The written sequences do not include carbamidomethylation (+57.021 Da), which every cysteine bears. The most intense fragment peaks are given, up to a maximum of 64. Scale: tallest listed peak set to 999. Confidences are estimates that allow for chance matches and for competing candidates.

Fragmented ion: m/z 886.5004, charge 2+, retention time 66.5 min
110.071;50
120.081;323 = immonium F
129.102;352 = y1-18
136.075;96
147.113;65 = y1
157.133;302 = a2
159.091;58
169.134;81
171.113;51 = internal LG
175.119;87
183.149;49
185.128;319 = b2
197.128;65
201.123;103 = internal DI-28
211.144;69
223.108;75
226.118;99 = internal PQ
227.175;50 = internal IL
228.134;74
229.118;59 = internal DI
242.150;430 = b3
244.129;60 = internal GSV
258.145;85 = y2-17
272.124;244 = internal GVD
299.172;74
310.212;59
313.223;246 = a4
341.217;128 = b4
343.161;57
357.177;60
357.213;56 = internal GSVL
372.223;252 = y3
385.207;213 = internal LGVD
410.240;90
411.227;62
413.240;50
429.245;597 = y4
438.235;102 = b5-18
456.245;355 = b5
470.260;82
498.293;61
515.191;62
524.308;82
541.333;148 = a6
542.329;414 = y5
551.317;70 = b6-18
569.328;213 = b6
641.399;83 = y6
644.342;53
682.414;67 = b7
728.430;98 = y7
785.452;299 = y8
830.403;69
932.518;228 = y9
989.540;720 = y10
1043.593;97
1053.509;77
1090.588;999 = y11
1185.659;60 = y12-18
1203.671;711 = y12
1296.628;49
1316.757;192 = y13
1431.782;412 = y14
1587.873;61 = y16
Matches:
* ALGVDILTGFGSVLGPQK 99%
PTMs: none
Precursor mass error: -1.0 ppm
Cleavages seen: 15 of 17
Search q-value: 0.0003
Order not fixed by the main ion series: A1-L2, P16-Q17

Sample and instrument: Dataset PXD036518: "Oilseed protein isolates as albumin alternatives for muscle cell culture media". Sample details: organism: Brassica napus; material: rapeseed protein isolate; extract: alkaline extraction, acid precipitation, soluble at pH 7.2, ultrafiltration 3 kDa. Digestion: trypsin. Instrument: Orbitrap Exploris 480 (fragmentation by HCD).